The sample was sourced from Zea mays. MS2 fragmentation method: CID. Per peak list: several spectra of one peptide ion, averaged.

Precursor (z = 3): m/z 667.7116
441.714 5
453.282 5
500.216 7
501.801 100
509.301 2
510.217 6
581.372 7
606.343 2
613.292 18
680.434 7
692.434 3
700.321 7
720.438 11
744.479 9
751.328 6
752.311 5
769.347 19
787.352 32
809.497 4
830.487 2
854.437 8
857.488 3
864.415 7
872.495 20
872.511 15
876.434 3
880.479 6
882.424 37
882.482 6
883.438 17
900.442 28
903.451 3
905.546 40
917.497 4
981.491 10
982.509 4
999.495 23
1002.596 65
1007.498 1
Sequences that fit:
1. PLC(+57.02)ELSSLVPPQVLALHK (99%)
Calculated mass: 2000.1129 Da; Bonds covered: 9 of 17; Order taken from the database: P1-E4, P11-Q12, L14-K18
Identified fragments:
453.28  y8++
500.22  b4
501.80  y9++
509.30  int(PQVLA)
581.37  y5
613.29  b5
680.43  y6
700.32  b6
769.35  b7-H2O
787.35  b7
882.42  b8-H2O
883.44  b8-H2O iso1
900.44  b8
905.55  y8
981.49  b9-H2O
982.51  b9-H2O iso1
999.50  b9
1002.60  y9